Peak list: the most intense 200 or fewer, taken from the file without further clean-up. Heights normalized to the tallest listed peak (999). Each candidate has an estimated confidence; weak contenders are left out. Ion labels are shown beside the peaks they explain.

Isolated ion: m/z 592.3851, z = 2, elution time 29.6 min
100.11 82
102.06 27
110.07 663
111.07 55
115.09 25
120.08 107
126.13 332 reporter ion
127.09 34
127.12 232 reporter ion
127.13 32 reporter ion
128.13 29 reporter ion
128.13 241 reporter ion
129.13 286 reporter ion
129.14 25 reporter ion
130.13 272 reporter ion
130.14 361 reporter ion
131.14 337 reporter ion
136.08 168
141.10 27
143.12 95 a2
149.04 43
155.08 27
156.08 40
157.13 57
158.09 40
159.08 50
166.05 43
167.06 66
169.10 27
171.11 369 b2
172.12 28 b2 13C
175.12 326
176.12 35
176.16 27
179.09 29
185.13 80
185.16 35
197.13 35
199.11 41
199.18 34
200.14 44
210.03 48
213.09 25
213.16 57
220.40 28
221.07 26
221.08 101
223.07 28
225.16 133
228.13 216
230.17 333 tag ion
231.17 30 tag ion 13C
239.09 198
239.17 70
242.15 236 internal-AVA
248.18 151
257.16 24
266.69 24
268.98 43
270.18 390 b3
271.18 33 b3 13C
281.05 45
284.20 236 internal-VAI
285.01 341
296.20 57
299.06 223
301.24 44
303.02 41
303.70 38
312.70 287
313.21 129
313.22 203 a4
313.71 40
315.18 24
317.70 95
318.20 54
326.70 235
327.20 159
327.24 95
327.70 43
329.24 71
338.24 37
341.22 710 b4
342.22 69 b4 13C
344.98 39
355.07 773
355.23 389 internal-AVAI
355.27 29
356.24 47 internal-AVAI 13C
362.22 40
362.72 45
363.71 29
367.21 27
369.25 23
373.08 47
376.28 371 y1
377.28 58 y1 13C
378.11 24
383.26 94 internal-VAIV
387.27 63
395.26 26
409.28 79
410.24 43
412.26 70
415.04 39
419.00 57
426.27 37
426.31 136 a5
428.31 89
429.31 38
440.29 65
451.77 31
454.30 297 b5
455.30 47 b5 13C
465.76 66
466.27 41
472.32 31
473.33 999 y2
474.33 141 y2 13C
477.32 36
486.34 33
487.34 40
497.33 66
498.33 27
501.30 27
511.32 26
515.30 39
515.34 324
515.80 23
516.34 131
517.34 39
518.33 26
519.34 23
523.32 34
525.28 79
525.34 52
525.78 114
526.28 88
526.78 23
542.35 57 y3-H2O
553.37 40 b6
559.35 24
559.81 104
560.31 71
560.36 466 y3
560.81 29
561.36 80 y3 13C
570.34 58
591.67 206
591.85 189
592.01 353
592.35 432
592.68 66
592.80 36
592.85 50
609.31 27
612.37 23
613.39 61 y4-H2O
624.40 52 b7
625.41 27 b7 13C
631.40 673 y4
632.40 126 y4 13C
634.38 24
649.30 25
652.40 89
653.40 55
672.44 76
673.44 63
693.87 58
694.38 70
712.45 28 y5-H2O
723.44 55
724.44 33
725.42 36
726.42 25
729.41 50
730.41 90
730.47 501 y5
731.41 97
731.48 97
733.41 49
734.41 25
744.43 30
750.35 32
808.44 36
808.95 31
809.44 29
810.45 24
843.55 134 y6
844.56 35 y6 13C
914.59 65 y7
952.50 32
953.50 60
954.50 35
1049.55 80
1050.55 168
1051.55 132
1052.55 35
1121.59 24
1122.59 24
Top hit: VAVAIVASPK(tmt)
Probability: 99%
Precursor error: +1.5 ppm
Bond coverage: 8 of 9
Neutral mass: 1182.756 Da
Order not fixed by the main ion series: V1-A2

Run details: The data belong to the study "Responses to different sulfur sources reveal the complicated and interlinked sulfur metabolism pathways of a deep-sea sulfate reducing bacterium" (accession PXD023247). The origin of the sample is Oceanidesulfovibrio marinus. Sample details: run type: fraction series; strain: CS1; material: cells. Proteins were proteolysed with trypsin. For these measurements the instrument was Q Exactive Plus and fragmentation was done by HCD.